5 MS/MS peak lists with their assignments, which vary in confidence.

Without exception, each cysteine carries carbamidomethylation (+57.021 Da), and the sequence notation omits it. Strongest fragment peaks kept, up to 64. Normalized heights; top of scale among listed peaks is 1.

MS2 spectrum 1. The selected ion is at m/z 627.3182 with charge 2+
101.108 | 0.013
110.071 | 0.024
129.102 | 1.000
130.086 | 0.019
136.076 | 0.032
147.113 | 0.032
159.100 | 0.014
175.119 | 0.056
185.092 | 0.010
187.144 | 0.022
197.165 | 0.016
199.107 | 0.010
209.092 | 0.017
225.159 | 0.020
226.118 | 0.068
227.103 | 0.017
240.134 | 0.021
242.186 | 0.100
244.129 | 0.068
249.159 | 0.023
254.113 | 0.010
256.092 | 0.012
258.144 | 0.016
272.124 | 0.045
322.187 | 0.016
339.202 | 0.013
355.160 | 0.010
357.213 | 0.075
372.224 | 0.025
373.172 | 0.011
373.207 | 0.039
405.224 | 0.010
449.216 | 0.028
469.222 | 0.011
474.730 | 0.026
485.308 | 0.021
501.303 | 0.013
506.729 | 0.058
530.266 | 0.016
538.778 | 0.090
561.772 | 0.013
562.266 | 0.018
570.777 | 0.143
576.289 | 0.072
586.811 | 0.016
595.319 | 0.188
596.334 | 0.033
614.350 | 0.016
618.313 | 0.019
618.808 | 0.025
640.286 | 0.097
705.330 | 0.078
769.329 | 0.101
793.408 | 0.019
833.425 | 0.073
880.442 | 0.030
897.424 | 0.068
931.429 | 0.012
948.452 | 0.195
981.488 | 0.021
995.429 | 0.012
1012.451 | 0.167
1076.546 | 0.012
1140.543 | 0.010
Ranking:
#1 IKDKEGNM[Oxidation]FR, 99%
Mods: oxidation on M8 | Precursor error: -1.2 ppm | Explained intensity: 54% | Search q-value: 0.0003 | Source protein: F420-non-reducing hydrogenase subunit A (mvhA, Q50783) | Position in protein: 242-251 | Taxon: Methanothermobacter thermautotrophicus | Residues whose order the peaks leave open: G6-N7
What each peak is:
y1 175.119
y2 322.187
y3 469.222
y5 640.286
y6 769.329
y7 897.424
y7^2 449.216
y8 1012.451
y8^2 506.729
y9 1140.543
y9^2 570.777
b2 242.186
b3 357.213
b4 485.308
b5 614.350
y3-CH4SO 405.224
y5-CH4SO 576.289
y6-CH4SO 705.330
y7-CH4SO 833.425
y8-CH4SO 948.452
y8-NH3 995.429
y8-CH4SO^2 474.730
y9-CH4SO 1076.546
y9-CH4SO^2 538.778
y9-H2O^2 561.772
y9-NH3^2 562.266
b2-NH3 225.159
b3-H2O 339.202
b5-H2O 596.334
p-CH4SO^2 595.319
p-H2O^2 618.313
p-NH3^2 618.808
DKE-H2O internal 355.160
KDK internal 372.224
DKE internal 373.172
K immonium 101.108

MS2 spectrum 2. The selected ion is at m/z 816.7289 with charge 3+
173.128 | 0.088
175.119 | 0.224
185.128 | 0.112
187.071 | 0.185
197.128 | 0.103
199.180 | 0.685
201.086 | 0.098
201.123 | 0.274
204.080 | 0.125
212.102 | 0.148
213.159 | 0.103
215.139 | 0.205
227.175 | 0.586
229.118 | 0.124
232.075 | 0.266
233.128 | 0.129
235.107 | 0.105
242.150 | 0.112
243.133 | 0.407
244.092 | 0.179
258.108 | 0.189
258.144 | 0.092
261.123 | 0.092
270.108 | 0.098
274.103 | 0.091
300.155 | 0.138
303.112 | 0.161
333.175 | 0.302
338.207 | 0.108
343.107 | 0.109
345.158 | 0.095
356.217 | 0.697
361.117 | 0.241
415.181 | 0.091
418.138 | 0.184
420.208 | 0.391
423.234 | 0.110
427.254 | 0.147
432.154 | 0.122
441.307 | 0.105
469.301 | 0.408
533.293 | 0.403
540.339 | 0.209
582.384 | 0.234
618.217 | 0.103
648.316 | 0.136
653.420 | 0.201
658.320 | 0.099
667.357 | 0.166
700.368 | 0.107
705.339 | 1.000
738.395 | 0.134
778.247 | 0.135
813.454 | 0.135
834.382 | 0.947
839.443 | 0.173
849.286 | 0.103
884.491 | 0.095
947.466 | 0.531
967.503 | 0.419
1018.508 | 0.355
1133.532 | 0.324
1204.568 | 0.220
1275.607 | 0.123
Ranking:
#1 LIELLACAECAADALEGDLSGEK, 50%
#2 LIEILACAECAADALEGDLSGEK, 50%
What each peak is, assuming the first:
y3 333.175
y4 420.208
y5 533.293
y6 648.316
y7 705.339
y8 834.382
y9 947.466
y10 1018.508
y11 1133.532
y12 1204.568
y13 1275.607
b2 227.175
b3 356.217
b4 469.301
b5 582.384
b6 653.420
b7 813.454
b8 884.491
y2-H2O 258.144
b3-H2O 338.207
a2 199.180
a4 441.307
LS-CO internal 173.128
LA internal 185.128
AD internal 187.071
AE internal 201.086
LS internal 201.123
AC-CO internal 204.080
IE-CO internal 215.139
DL internal 229.118
AC internal 232.075
IE internal 243.133
AAD internal 258.108
SGE internal 274.103
DAL internal 300.155
ACA internal 303.112
CAE-H2O internal 343.107
LAC internal 345.158
CAE internal 361.117
LEGD internal 415.181
CAAD internal 418.138
ELLA internal 427.254
ACAE internal 432.154

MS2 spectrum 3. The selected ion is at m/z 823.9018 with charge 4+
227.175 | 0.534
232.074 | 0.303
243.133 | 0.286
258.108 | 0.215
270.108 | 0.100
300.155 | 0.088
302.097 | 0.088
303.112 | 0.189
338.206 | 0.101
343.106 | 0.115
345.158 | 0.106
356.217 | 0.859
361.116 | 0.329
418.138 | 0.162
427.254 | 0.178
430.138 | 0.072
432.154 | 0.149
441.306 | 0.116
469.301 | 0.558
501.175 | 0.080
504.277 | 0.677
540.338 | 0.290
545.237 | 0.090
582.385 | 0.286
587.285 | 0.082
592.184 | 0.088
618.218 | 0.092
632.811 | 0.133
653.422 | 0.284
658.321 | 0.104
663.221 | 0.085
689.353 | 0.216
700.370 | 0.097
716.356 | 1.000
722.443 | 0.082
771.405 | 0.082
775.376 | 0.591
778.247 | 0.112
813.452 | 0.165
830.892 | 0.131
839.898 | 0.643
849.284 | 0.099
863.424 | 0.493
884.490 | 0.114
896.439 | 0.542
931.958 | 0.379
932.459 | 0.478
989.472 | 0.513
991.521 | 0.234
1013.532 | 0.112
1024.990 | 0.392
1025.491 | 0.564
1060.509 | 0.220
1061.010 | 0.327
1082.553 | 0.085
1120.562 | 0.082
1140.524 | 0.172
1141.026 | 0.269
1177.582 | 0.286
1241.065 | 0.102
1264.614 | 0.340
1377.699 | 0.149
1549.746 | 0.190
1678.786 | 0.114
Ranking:
#1 LIELLACAECAADALEGDLSGEKFPDSLER, 50%
#2 LIEILACAECAADALEGDLSGEKFPDSLER, 50%
What each peak is, assuming the first:
y4 504.277
y6 716.356
y7 863.424
y8 991.521
y9 1120.562
y10 1177.582
y11 1264.614
y11^2 632.811
y12 1377.699
y12^2 689.353
y14 1549.746
y14^2 775.376
y15 1678.786
y15^2 839.898
y16^2 896.439
y17^2 931.958
y18^2 989.472
y19^2 1024.990
y20^2 1060.509
y21^2 1140.524
b2 227.175
b3 356.217
b4 469.301
b5 582.385
b6 653.422
b7 813.452
b8 884.490
b9 1013.532
y15-H2O^2 830.892
b3-H2O 338.206
a4 441.306
AC internal 232.074
IE internal 243.133
AAD internal 258.108
DAL internal 300.155
EGD internal 302.097
ACA internal 303.112
CAE-H2O internal 343.106
LAC internal 345.158
CAE internal 361.116
CAAD internal 418.138
ELLA internal 427.254
ACAE internal 432.154
y17^2 13C 932.459
y19^2 13C 1025.491
y20^2 13C 1061.010
y21^2 13C 1141.026

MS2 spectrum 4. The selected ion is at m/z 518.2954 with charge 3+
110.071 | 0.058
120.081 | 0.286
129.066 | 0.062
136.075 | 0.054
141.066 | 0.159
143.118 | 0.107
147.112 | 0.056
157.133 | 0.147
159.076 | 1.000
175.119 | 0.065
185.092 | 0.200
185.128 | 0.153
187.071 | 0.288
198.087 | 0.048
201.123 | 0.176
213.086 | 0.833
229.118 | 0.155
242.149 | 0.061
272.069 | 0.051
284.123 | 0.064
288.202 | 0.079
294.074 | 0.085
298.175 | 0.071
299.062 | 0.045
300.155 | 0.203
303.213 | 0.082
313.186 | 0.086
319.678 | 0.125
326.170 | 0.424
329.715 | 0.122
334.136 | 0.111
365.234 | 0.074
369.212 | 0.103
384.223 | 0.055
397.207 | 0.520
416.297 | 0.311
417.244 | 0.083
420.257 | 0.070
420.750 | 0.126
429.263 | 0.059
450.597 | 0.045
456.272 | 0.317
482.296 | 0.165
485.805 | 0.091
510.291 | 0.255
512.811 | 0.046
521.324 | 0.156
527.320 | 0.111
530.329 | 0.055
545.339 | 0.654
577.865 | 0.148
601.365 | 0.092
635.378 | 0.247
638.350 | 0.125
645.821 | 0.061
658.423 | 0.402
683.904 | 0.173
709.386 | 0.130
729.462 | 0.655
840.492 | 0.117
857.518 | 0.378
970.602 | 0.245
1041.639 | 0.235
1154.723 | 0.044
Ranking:
#1 DAPDIALQAIELRK, 99%
Mods: none | Precursor error: +1.5 ppm | Explained intensity: 81% | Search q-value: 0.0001 | Source protein: F420-non-reducing hydrogenase subunit A (mvhA, Q50783) | Position in protein: 136-149 | Taxon: Methanothermobacter thermautotrophicus | Residues whose order the peaks leave open: D1-A2
What each peak is:
y1 147.112
y2 303.213
y3 416.297
y4 545.339
y5 658.423
y5^2 329.715
y6 729.462
y6^2 365.234
y7 857.518
y7^2 429.263
y8 970.602
y8^2 485.805
y9 1041.639
y9^2 521.324
y10 1154.723
y10^2 577.865
y11^2 635.378
y12^2 683.904
y12^3 456.272
b2 187.071
b3 284.123
y7-NH3 840.492
y7-H2O^2 420.257
y7-NH3^2 420.750
y9-NH3^2 512.811
a2 159.076
IA-CO internal 157.133
PD-CO internal 185.092
IA internal 185.128
DI-CO internal 201.123
PD internal 213.086
DI internal 229.118
LQ internal 242.149
DIA internal 300.155
ALQ internal 313.186
PDI internal 326.170
ALQA internal 384.223
APDI internal 397.207
PDIAL internal 510.291
PDIALQ internal 638.350

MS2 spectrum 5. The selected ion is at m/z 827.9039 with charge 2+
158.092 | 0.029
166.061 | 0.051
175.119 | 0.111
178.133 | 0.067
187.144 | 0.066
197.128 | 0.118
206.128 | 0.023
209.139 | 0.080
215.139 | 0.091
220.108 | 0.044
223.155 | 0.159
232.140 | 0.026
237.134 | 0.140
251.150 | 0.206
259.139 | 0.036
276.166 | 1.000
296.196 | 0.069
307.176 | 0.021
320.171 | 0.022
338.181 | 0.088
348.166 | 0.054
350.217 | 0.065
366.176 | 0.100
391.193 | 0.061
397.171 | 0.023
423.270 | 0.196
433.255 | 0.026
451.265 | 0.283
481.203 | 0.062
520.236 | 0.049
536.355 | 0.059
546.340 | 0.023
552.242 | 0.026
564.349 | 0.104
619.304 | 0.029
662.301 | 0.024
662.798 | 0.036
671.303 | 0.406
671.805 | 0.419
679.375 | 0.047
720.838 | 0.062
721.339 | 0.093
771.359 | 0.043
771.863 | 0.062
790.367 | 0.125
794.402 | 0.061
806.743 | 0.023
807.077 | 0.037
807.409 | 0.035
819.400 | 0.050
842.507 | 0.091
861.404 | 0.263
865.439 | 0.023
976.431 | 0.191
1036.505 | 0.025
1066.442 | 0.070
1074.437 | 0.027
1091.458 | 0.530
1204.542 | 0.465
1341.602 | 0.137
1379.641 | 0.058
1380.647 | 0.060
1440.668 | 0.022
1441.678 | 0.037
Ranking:
#1 ITVHLDDAGNVEDTR, 99%
Mods: none | Precursor error: -1.6 ppm | Explained intensity: 91% | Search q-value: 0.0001 | Source protein: F420-non-reducing hydrogenase subunit A (mvhA, Q50783) | Position in protein: 18-32 | Taxon: Methanothermobacter thermautotrophicus | Residues whose order the peaks leave open: G9-N10
What each peak is:
y1 175.119
y2 276.166
y3 391.193
y4 520.236
y5 619.304
y7 790.367
y8 861.404
y9 976.431
y10 1091.458
y11 1204.542
y12 1341.602
y12^2 671.303
y13 1440.668
y13^2 720.838
y14^2 771.359
b2 215.139
b4 451.265
b5 564.349
b6 679.375
b7 794.402
b8 865.439
b10 1036.505
b13 1379.641
y1-NH3 158.092
y2-NH3 259.139
y10-NH3 1074.437
y12-H2O^2 662.301
b2-H2O 197.128
b3-H2O 296.196
b4-H2O 433.255
b5-H2O 546.340
a2 187.144
a4 423.270
a5 536.355
VH-CO internal 209.139
HL-CO internal 223.155
VH internal 237.134
HL internal 251.150
TVH-H2O internal 320.171
TVH internal 338.181
VHL internal 350.217
HLD internal 366.176
HLDD internal 481.203
y12-H2O^2 13C 662.798
y12^2 13C 671.805
y13^2 13C 721.339
y14^2 13C 771.863
b13 13C 1380.647
y13 13C 1441.678

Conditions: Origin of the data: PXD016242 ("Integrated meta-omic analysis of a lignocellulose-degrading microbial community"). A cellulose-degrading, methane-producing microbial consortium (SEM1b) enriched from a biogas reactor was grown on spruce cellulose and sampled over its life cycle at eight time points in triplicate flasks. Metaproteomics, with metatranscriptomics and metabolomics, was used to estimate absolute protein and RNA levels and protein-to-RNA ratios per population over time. Cleaved with trypsin. MS/MS on Q Exactive, fragmentation by HCD.